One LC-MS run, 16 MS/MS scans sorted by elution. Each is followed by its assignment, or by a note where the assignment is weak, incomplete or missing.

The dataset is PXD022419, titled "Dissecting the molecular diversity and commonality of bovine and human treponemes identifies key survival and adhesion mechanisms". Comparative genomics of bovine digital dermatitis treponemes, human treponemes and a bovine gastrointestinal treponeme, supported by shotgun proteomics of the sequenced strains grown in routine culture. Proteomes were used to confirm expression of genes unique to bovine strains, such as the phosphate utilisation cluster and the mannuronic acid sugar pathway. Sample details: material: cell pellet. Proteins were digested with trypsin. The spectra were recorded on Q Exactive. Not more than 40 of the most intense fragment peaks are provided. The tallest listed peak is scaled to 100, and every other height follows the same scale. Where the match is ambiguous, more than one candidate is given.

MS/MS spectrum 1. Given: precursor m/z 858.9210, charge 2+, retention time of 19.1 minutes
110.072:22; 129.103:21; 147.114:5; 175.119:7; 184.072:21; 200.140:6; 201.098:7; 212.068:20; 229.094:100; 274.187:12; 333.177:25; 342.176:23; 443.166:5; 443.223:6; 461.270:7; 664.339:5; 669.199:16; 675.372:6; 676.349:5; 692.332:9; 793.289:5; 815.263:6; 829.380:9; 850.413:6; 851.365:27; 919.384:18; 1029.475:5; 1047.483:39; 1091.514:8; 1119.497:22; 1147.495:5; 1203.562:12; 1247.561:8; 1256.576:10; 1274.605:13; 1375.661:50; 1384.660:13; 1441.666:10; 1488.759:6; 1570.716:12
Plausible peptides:
* NNITAGVPNSEHKGEK plus a sodium ion in place of a proton (+21.982 Da), site not determined - very likely
Fragment ions:
229.09,b2+
1375.66,y13+
1047.48,y9+
333.18,y3+
342.18,b3+
1119.50,b11+
110.07,immonium H
129.10,y1-H2O+
212.07,b2-NH3+
1384.66,b13+
1274.61,y12+
1203.56,y11+
1570.72,b15+
1441.67,b14+
1256.58,b12+
1091.51,a11+
461.27,y4+
201.10,a2+
850.41,precursor-NH3++
1488.76,y14+
443.22,b4+
147.11,y1+
1029.48,y9-H2O+

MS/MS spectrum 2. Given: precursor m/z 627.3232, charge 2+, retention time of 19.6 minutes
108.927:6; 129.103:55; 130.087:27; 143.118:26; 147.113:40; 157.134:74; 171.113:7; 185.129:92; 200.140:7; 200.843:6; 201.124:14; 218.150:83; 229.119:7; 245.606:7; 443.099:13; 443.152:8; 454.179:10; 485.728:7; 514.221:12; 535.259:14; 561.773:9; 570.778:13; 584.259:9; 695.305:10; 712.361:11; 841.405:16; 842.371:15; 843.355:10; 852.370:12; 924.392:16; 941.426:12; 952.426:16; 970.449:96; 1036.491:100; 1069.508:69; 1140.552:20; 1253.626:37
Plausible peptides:
* LAVEETGKADAK, carrying a sodium ion in place of a proton (+21.982 Da) at an undetermined site - very likely
Fragment ions:
1036.49,b10+
970.45,y9+
185.13,b2+
218.15,y2+
157.13,a2+
1069.51,y10+
129.10,y1-H2O+
147.11,y1+
130.09,y1-NH3+
143.12,int. AV-CO
1140.55,y11+
841.41,y8+
952.43,y9-H2O+
535.26,y10++
201.12,y2-NH3+
570.78,y11++
712.36,y7+
561.77,y11-H2O++
485.73,y9++
171.11,int. AV
200.14,y2-H2O+
229.12,int. VE

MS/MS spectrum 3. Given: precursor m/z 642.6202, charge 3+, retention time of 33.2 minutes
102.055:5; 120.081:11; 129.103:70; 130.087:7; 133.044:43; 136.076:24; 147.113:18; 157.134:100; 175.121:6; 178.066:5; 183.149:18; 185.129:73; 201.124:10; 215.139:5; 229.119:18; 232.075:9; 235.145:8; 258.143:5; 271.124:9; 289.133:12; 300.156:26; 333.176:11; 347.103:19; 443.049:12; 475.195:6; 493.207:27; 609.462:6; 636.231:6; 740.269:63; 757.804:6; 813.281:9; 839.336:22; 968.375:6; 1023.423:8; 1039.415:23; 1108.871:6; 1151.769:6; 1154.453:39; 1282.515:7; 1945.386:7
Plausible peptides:
* IALDAC[+57.0215]KDAEVSC[+57.0215]C[+57.0215]GEK - near certain
Modified residues: carbamidomethylation on C6, carbamidomethylation on C13 and carbamidomethylation on C14; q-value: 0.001
Fragment ions:
157.13,a2+
185.13,b2+
129.10,y1-H2O+
740.27,y6+
133.04,immonium C(cam)
1154.45,y10+
493.21,y4+
300.16,int. ALD
1039.42,y9+
839.34,y7+
347.10,int. DAC[+57.0215]
147.11,y1+
229.12,int. LD
289.13,int. C[+57.0215]K
333.18,y3+
201.12,int. LD-CO
232.08,int. AC[+57.0215]
130.09,y1-NH3+
968.38,y8+
475.20,y4-H2O+
102.06,immonium E
258.14,y2-H2O+

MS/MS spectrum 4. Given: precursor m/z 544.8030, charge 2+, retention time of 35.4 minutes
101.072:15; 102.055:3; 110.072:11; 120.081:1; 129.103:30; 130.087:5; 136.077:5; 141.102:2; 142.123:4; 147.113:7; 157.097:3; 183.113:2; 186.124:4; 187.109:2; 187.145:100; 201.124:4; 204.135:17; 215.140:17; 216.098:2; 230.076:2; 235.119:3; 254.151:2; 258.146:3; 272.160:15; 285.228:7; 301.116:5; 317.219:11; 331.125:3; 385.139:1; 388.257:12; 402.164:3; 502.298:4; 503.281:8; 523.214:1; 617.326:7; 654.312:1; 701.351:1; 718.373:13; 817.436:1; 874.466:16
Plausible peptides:
* TLGVTNN[+0.9840]AIGK - likely
* TLGVTN[+0.9840]NAIGK - long shot
Fragment ions under the best match:
187.15,a2+
129.10,y1-H2O+
204.14,y2+
215.14,b2+
874.47,y9+
272.16,b3+
718.37,y7+
388.26,y4+
317.22,y3+
503.28,y5+
147.11,y1+
617.33,y6+
301.12,int. NN[+0.9840]A
130.09,y1-NH3+
186.12,y2-H2O+
201.12,int. VT
331.13,int. TNN[+0.9840]
402.16,int. TNN[+0.9840]A
157.10,int. GV
258.15,int. GVT
216.10,int. TN
187.11,y2-NH3+
230.08,int. NN[+0.9840]
254.15,b3-H2O+
183.11,int. VT-H2O
701.35,b7+
817.44,y8+

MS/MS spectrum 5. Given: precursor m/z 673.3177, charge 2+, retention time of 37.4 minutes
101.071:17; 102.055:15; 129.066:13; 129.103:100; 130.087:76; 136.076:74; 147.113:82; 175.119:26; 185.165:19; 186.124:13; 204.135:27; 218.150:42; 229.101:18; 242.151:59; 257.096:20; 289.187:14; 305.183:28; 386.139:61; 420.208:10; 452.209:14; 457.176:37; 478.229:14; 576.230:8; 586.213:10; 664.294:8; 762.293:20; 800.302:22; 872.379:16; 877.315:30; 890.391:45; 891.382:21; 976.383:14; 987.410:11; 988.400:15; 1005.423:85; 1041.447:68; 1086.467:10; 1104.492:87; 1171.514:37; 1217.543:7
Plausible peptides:
* GAIVDGEVYDSAK + a sodium ion in place of a proton (+21.982 Da) (site open) - very likely
Fragment ions:
129.10,y1-H2O+
1104.49,y10+
1005.42,y9+
147.11,y1+
130.09,y1-NH3+
136.08,immonium Y
1041.45,b10+
242.15,b3+
890.39,y8+
218.15,y2+
305.18,y3+
101.07,a2+
872.38,y8-H2O+
988.40,y9-NH3+
129.07,b2+
987.41,y9-H2O+
420.21,y4+
1086.47,y10-H2O+
664.29,b7+

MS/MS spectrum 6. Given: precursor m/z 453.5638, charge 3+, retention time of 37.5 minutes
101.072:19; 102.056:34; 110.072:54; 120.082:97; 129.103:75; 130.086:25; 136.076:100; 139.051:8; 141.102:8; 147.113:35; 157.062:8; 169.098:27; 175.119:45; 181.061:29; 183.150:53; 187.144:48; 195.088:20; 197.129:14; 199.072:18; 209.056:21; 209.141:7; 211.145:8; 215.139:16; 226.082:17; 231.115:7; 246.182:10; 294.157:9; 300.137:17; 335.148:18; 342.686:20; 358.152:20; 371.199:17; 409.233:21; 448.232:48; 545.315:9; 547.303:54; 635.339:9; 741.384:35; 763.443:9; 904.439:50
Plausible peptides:
* ENPLYGHVIC[+57.0215]R isolated at M+1 - near certain
Modified residues: carbamidomethylation on C10; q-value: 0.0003
Fragment ions:
136.08,immonium Y
547.30,y4+
110.07,immonium H
183.15,int. PL-CO
904.44,y7+
448.23,y3+
175.12,y1+
741.38,y6+
102.06,a1+
342.69,y5++
195.09,int. GH
358.15,int. YGH
335.15,y2+
371.20,y6++
226.08,b2-H2O+
294.16,int. GHV
211.15,int. PL

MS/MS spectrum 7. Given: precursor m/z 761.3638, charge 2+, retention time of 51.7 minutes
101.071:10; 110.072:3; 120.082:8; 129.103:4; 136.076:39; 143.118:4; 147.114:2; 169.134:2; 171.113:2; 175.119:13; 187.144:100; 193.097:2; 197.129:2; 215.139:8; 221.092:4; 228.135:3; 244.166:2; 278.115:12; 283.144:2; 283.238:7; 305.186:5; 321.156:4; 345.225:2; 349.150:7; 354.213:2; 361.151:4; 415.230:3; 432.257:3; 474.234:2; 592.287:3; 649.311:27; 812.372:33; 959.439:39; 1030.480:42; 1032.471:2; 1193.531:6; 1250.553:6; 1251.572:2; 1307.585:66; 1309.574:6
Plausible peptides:
* TIGGYAFYGC[+57.0215]TQAI - very likely
Modified residues: carbamidomethylation on C10; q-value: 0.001
Fragment ions:
187.14,a2+
1307.59,y12+
1030.48,y9+
959.44,y8+
136.08,immonium Y
812.37,y7+
649.31,y6+
278.12,int. GGY
101.07,immonium Q
215.14,b2+
120.08,immonium F
1250.55,y11+
1193.53,y10+
143.12,int. IG-CO
221.09,int. GY
432.26,y4+
228.14,int. IGG
415.23,y4-NH3+
592.29,y5+
474.23,b5-H2O+
193.10,int. GY-CO
244.17,a3+
197.13,b2-H2O+
171.11,int. IG

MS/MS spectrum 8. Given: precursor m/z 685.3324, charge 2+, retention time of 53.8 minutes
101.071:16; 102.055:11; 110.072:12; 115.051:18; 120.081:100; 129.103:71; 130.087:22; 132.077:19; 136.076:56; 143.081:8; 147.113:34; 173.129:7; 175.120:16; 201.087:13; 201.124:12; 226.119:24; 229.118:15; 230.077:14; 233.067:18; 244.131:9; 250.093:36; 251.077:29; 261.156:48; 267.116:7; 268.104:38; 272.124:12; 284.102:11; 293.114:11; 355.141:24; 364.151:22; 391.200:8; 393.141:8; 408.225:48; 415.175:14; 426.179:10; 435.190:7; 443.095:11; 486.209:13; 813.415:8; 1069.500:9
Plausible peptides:
* NH[+15.9949]FAAEYIFNK - likely
Fragment ions:
120.08,immonium F
129.10,y1-H2O+
136.08,immonium Y
408.23,y3+
261.16,y2+
268.10,b2+
250.09,b2-H2O+
147.11,y1+
251.08,b2-NH3+
130.09,y1-NH3+
364.15,int. AEY
415.18,b3+
486.21,b4+
201.09,int. AE
110.07,immonium H
272.12,int. AAE
293.11,int. EY
102.06,immonium E
244.13,y2-NH3+
813.42,y6+
391.20,y3-NH3+
143.08,int. AA
435.19,int. AAEY

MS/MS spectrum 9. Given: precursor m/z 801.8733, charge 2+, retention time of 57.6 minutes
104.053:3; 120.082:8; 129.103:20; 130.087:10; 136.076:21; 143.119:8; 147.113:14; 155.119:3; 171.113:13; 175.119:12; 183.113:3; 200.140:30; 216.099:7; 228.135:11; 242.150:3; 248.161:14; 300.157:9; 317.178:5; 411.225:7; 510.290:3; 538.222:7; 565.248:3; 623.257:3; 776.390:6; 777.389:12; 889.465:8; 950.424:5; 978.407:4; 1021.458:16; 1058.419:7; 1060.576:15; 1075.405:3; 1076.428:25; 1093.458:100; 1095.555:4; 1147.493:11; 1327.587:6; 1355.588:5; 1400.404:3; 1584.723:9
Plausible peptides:
* NLLDGLQGEDVYTK and a calcium ion in place of two protons (+37.947 Da), position not fixed by the fragments - very likely
Fragment ions:
1093.46,b10+
200.14,a2+
1076.43,b10-NH3+
136.08,immonium Y
129.10,y1-H2O+
147.11,y1+
248.16,y2+
171.11,int. GL
1147.49,y10+
228.14,b2+
130.09,y1-NH3+
143.12,int. GL-CO
411.23,y3+
1327.59,a12+
950.42,a9+
1355.59,b12+
978.41,b9+
510.29,y4+
242.15,int. LQ
565.25,y10-H2O++
623.26,y11-NH3++

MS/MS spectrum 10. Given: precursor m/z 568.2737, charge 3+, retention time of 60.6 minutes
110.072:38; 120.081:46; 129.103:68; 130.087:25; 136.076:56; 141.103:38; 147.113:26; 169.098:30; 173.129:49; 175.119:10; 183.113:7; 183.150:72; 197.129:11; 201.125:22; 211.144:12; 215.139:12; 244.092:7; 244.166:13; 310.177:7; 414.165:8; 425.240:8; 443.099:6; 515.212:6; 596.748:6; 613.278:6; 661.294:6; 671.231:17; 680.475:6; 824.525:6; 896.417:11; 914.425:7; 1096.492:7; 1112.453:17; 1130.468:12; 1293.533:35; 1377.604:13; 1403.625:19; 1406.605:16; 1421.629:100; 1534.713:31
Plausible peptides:
* APITGYADLLNPEYK plus a calcium ion in place of two protons (+37.947 Da), site not determined - toss-up
Fragment ions:
1421.63,y12+
183.15,int. PI-CO
129.10,y1-H2O+
136.08,immonium Y
141.10,a2+
1534.71,y13+
169.10,b2+
147.11,y1+
130.09,y1-NH3+
1403.63,y12-H2O+
671.23,y5-NH3+
211.14,int. PI
215.14,int. IT
896.42,y7-H2O+
197.13,int. IT-H2O
914.43,y7+
310.18,y2+

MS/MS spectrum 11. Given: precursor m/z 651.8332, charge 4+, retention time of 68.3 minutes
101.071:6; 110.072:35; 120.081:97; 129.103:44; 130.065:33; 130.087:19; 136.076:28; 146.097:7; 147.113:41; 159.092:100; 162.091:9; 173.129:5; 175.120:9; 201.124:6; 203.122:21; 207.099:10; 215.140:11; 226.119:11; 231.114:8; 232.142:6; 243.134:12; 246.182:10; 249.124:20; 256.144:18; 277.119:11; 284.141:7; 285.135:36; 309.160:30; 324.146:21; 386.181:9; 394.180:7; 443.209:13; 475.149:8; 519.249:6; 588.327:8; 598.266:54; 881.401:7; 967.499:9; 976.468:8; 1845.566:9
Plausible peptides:
* HFTPDPWLEFENKFQVNDIVK isolated at M+1 - very likely
Modified residues: none; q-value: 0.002
Fragment ions:
159.09,immonium W
120.08,immonium F
598.27,b5+
129.10,y1-H2O+
147.11,y1+
285.14,b2+
110.07,immonium H
249.12,int. FT
130.09,y1-NH3+
256.14,int. PW-CO
243.13,int. LE
215.14,int. LE-CO
277.12,int. EF
246.18,y2+
386.18,b3+
976.47,b8-H2O+
588.33,y5+
231.11,int. FT-H2O
284.14,int. PW
881.40,b7+
519.25,int. LEFE
101.07,immonium Q

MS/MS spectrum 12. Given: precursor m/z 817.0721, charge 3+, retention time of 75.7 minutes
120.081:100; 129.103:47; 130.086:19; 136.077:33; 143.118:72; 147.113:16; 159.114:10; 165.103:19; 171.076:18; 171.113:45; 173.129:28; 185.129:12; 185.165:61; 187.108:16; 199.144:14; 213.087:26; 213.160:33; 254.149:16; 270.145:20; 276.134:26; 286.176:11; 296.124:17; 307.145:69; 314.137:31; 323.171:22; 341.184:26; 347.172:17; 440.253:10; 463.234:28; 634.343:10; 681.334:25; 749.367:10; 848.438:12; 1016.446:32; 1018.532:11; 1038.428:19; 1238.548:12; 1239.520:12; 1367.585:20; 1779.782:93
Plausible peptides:
* GLTSVVIPDTVESIGYDAFGVC[+57.0215]K with a sodium ion in place of a proton (+21.982 Da) (unlocalised) - toss-up
Fragment ions:
120.08,immonium F
1779.78,y16+
143.12,a2+
307.15,y2+
185.17,int. VI-CO
129.10,y1-H2O+
171.11,b2+
136.08,immonium Y
213.16,int. VI
314.14,int. PDT
463.23,y4+
341.18,b4-H2O+
213.09,int. PD
276.13,int. AFG
681.33,y6+
1367.59,y12+
1038.43,y9+
130.09,y1-NH3+
296.12,int. PDT-H2O
147.11,y1+
254.15,b3-H2O+
187.11,int. SV
199.14,int. VV
1238.55,y11+
286.18,int. SVV
159.11,int. SV-CO
440.25,b5-H2O+

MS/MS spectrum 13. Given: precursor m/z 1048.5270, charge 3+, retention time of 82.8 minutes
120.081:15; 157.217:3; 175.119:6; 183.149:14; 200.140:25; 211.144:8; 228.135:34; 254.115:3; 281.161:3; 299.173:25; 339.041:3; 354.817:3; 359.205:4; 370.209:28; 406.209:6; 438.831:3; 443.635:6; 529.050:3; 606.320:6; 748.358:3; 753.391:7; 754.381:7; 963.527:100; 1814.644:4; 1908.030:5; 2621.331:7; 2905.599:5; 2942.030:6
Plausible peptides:
* NIAAVPSSFQTSIAC[+57.0215]EEFNIPIFSLSSGR isolated at M+1 - very likely
Modified residues: carbamidomethylation on C15; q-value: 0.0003
Fragment ions:
963.53,y9+
228.14,b2+
370.21,b4+
299.17,b3+
200.14,a2+
120.08,immonium F
183.15,int. IP-CO
211.14,int. IP
753.39,y7+
606.32,y6+
175.12,y1+
406.21,y4+
281.16,b3-H2O+

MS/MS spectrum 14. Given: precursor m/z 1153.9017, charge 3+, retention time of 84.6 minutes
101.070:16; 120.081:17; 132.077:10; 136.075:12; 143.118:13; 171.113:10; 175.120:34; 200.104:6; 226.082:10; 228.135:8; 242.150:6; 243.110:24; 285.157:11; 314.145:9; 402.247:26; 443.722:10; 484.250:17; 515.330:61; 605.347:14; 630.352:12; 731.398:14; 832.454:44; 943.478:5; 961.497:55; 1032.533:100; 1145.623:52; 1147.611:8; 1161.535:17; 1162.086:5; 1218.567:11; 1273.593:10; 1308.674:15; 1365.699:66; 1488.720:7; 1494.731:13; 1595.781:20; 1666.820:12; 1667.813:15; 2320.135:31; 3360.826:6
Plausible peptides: unidentified

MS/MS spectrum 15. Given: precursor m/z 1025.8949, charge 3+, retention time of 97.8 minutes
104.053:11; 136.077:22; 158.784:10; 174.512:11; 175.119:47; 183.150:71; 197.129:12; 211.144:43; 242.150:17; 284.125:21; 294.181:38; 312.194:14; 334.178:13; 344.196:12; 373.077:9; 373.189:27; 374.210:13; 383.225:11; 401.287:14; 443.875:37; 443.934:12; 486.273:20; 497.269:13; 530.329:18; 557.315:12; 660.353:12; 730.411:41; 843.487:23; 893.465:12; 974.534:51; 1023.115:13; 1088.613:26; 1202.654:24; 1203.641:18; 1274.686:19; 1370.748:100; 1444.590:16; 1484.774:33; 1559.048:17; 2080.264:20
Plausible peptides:
* IGAMLSFVP[+15.9949]IYPLTANPADIMLAEELIR isolated at M+1 - toss-up
* IGAMLSFVPIYP[+15.9949]LTANPADIMLAEELIR isolated at M+1 - toss-up
* IGAM[+15.9949]LSFVPIYPLTANPADIMLAEELIR isolated at M+1 - long shot
Fragment ions under the best match:
1370.75,y12+
183.15,int. PL-CO
974.53,y8+
175.12,y1+
211.14,int. PL
730.41,y6+
294.18,int. PLT-H2O
1484.77,y13+
373.19,b4+
1202.65,y10+
843.49,y7+
136.08,immonium Y
284.13,int. PAD
486.27,b5+
530.33,y4+
242.15,b3+
312.19,int. PLT
401.29,y3+
374.21,int. IYP
497.27,int. PLTAN
334.18,int. SFV
104.05,immonium M

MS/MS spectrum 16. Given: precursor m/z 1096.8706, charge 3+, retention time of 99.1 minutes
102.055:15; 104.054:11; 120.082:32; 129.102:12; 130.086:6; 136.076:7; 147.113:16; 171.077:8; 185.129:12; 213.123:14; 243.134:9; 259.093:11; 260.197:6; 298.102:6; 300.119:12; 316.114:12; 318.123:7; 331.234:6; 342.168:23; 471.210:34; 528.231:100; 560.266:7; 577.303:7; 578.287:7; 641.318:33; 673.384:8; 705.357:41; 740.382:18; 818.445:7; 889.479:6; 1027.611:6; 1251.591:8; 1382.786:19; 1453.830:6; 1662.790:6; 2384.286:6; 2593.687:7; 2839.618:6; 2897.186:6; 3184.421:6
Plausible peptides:
* TSEFLTAFGDSIELILANNDDMALGAMDALK isolated at M+2 - very likely
Modified residues: none; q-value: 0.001
Fragment ions:
705.36,y7+
120.08,immonium F
147.11,y1+
102.06,immonium E
129.10,y1-H2O+
300.12,b3-H2O+
104.05,immonium M
1251.59,b12-H2O+
171.08,b2-H2O+
318.12,b3+
578.29,b5+
577.30,y5+
560.27,b5-H2O+
818.45,y8+
331.23,y3+
889.48,y9+
1662.79,y16+
260.20,y2+
130.09,y1-NH3+